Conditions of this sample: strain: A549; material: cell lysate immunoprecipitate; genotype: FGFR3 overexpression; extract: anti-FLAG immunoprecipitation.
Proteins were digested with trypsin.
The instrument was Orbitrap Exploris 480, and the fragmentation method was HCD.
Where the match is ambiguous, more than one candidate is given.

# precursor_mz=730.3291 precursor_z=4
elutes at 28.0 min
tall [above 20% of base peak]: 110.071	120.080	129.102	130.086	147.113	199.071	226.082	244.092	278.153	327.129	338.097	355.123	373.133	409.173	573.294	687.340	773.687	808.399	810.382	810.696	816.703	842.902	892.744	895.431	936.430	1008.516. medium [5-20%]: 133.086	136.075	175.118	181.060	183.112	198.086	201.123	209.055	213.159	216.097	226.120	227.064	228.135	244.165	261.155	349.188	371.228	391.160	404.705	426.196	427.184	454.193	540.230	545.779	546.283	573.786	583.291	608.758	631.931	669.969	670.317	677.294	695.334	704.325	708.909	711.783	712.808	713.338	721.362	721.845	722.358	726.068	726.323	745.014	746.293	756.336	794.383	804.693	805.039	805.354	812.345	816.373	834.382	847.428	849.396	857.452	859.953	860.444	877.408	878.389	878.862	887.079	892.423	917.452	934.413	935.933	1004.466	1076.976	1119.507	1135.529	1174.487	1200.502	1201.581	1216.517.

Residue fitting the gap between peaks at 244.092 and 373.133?
gap=129.041; residue=glutamate (E); residue mass=129.043

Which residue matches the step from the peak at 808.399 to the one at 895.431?
Difference 87.032, in line with serine (S) (residue mass 87.032).

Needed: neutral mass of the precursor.
2917.287 Da, from (m/z − 1.00728) × 4.

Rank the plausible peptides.
1. ENEVQSSHHGEPPSEEHLSPQSFAMK (0.99)

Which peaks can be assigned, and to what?
H immonium: 110.071
F immonium: 120.080
y1-H2O: 129.102
y1-NH3: 130.086
y1: 147.113
int. LS-H2O: 183.112
int. LS: 201.123
a2: 216.097
b2-H2O: 226.082
int. PQ: 226.120
b2-NH3: 227.064
int. VQ: 228.135
b2: 244.092
y2: 278.153
y3: 349.188
b3-H2O: 355.123
b3: 373.133
y7^2+: 404.705
b4-H2O: 454.193
int. PPSEE: 540.230
y10^2+: 573.294
y5: 583.291
b11-H2O^2+: 608.758
y18^3+: 669.969
parent-NH3^4+: 726.068
parent-NH3^4+ isotope: 726.323
y21^3+: 773.687
y14^2+: 794.383
y7: 808.399
y22^3+: 816.373
y22^3+ isotope: 816.703
y15-NH3^2+: 834.382
y15^2+: 842.902
y23^3+: 849.396
b16-NH3^2+: 878.862
y8: 895.431
y17^2+: 935.933
y17^2+ isotope: 936.430
y18^2+: 1004.466
y9: 1008.516

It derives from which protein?
Isoform 2 of 5'-3' exoribonuclease 1 (XRN1, Q8IZH2-2), residues 1330 to 1355.

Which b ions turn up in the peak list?
b2 and b3.

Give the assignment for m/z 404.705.
The ion y7^2+ accounts for m/z 404.705: the last 7 residues (PQSFAMK), charge 2+.

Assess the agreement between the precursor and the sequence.
The calculated value is m/z 730.3307, and the resulting error is -2.2 ppm.